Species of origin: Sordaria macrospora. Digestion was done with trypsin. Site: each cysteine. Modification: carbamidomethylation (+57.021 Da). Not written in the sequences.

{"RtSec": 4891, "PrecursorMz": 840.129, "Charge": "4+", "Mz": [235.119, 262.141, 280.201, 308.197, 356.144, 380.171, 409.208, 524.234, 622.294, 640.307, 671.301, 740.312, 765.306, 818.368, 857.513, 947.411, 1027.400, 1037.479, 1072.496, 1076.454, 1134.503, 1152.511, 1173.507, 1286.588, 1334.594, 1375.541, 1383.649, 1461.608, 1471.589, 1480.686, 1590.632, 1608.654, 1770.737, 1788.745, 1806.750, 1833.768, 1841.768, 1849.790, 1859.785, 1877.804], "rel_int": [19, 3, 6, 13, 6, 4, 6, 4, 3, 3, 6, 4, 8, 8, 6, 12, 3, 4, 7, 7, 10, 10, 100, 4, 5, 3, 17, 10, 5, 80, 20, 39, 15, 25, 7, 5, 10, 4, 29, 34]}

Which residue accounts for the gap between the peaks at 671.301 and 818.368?
The gap comes to 147.067. The residue that fits is phenylalanine (F), residue mass 147.068.

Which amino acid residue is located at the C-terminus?
Lysine (K)

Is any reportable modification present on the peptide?
None.

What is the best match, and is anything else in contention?
HPYLEPYHDPDDEPTAPPIPEEFFDFDK
Certainty: very high
Alternatives: none in contention

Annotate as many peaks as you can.
m/z 235.119: b2
m/z 262.141: y2
m/z 308.197: internal-PPI
m/z 356.144: internal-PEE
m/z 380.171: b3-H2O
m/z 409.208: y3
m/z 524.234: y4
m/z 622.294: b5-H2O
m/z 640.307: b5
m/z 671.301: y5
m/z 740.312: b12^2
m/z 765.306: internal-PEEFFD
m/z 818.368: y6
m/z 947.411: y7
m/z 1037.479: b8
m/z 1076.454: y8
m/z 1134.503: b9-H2O
m/z 1152.511: b9
m/z 1173.507: y9
m/z 1286.588: y10
m/z 1383.649: y11
m/z 1461.608: b12-H2O
m/z 1480.686: y12
m/z 1590.632: b13-H2O
m/z 1608.654: b13
m/z 1788.745: b15-H2O
m/z 1806.750: b15
m/z 1849.790: a16
m/z 1859.785: b16-H2O
m/z 1877.804: b16

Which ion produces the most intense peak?
The ion observed at m/z 1173.507 is y9. It represents the last 9 residues (PEEFFDFDK), charge 1+.